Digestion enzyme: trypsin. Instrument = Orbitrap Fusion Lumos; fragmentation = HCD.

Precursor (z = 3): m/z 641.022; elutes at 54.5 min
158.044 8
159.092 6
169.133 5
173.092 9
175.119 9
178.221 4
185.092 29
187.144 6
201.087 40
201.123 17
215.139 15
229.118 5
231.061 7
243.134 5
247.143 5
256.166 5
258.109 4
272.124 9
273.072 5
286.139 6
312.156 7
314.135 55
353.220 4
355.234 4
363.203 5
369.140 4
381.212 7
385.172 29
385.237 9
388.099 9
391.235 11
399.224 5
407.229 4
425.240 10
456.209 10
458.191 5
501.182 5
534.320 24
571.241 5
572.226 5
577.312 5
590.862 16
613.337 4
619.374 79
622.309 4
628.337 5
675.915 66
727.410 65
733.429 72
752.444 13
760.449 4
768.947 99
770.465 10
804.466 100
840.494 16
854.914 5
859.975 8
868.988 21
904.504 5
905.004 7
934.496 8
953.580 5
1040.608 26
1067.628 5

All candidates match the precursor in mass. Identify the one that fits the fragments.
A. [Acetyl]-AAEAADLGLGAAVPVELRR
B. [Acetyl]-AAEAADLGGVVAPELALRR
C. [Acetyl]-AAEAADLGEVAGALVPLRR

Pick A, [Acetyl]-AAEAADLGLGAAVPVELRR.

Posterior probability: 99%
Fragment matches:
y16++: 804.466
y15++: 768.947
y12++: 619.374
y14++: 733.429
y13++: 675.915
b3: 314.135
int. AE: 201.087
b2: 185.092
b4: 385.172
y10++: 534.320
y17++: 868.988
int. DL-CO: 201.123
y11++: 590.862
int. EL-CO: 215.139
y6-NH3: 752.444
b5: 456.209
int. VPVE: 425.240
int. AEA: 272.124
int. AE-CO: 173.092
y1: 175.119
y6++: 385.237
y17-H2O++: 859.975
y18++ isotope: 905.004
a3: 286.139
int. DL: 229.118
b6: 571.241
int. DLGL: 399.224
y10: 1067.628
y18++: 904.504
int. EL: 243.134
int. AAD: 258.109